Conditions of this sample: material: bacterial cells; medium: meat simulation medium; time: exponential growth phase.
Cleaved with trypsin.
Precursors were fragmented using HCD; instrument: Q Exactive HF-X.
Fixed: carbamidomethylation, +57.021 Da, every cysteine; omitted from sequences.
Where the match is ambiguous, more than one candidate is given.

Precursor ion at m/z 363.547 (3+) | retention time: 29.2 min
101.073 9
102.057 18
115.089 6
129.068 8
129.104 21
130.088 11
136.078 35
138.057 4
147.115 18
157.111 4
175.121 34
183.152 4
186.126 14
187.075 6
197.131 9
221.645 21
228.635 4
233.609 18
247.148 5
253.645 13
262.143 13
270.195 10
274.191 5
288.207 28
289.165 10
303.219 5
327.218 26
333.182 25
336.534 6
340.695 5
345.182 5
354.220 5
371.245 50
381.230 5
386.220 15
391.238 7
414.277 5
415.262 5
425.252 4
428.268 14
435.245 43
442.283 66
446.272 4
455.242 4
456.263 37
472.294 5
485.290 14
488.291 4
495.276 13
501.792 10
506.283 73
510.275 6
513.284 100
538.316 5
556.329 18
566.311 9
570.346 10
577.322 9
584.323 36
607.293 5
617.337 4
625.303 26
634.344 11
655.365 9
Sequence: KVYPETPVR
Match confidence: almost certain
Next best: n/a
Modified residues: none; Backbone bonds with an ion: 6 of 8; Species: Brochothrix thermosphacta; Precursor neutral mass: 1087.619 Da
Explained peaks:
  371.25 y3
  136.08 Imm-Y
  175.12 y1
  102.06 Imm-E
  186.13 y3^2
  391.24 b3
  354.22 y3-NH3
  472.29 y4
  340.70 y6-H2O^2
  274.19 y2
  157.11 y1-H2O
  488.29 b4
  617.34 b5
Another precursor seems to contribute: RIGEGAAM[Oxidation]LR, charge 3, m/z 363.87; its peaks: b2 270.20, y2 288.21, b3 327.22, y3 435.25, b4 456.26, y4 506.28, b5 513.28, y5 577.32, b6 584.32, y6 634.34, b7 655.37